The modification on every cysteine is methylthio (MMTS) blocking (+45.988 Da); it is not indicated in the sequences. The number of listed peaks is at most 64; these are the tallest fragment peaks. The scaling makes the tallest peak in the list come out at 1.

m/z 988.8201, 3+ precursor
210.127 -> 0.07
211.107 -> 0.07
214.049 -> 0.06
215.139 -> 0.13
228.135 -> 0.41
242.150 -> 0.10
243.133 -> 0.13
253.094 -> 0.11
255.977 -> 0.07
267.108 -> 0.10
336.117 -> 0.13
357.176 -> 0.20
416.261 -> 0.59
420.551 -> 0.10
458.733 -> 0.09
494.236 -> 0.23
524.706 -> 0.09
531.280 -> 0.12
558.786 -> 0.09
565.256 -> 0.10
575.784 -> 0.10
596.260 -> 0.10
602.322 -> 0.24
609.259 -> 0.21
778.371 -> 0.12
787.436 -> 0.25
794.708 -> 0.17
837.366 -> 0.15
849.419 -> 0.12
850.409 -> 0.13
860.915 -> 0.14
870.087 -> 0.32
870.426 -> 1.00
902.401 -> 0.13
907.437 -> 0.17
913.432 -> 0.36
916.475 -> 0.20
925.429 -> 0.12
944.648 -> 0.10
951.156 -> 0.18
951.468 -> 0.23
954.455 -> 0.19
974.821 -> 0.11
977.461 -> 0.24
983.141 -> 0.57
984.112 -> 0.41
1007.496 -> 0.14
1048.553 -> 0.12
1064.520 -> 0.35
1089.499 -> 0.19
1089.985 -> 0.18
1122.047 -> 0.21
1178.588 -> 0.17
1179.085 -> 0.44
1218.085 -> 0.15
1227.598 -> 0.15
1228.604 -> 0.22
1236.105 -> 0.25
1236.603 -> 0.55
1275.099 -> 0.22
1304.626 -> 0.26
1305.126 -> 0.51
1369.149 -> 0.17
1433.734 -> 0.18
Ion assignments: b(2)-H2O (210.127) | b(2)-NH3 (211.107) | internal LE-CO (215.139) | b(2) (228.135) | internal QL (242.150) | internal LE (243.133) | internal HD (253.094) | internal EH (267.108) | b(3) (357.176) | y(3) (416.261) | b(4) (494.236) | y(4) (531.280) | y(10)++ (558.786) | y(5) (602.322) | b(5) (609.259) | y(7) (787.436) | b(7) (837.366) | y(22)+++ (870.087) | y(8) (916.475) | parent-NH3+++ (983.141) | y(17)++ (1007.496) | b(9) (1064.520) | b(18)++ (1089.499) | y(19)++ (1122.047) | y(20)++ (1178.588) | y(20)++ M+1 (1179.085) | y(11)-H2O (1227.598) | y(11)-H2O M+1 (1228.604) | y(21)++ (1236.105) | y(21)++ M+1 (1236.603) | b(22)++ (1275.099) | y(22)++ (1304.626) | y(22)++ M+1 (1305.126) | y(23)++ (1369.149)
Candidates:
1) NLEHDIDNIREQLEEEAEGKADLQR (very strong, 99%)
PTMs: none
Monoisotopic mass: 2963.4221 Da
Precursor error: +5.5 ppm
Bonds covered: 14 of 24
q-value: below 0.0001
From protein: Myosin heavy chain, muscle-like (LOC103520899, A0A3Q0JGS7)
Taxon: Diaphorina citri
Precursor neutral mass: 2963.438 Da

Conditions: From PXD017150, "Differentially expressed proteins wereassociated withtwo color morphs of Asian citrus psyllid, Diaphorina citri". Biological source: Diaphorina citri. Proteolytic enzyme: trypsin. Run on Q Exactive.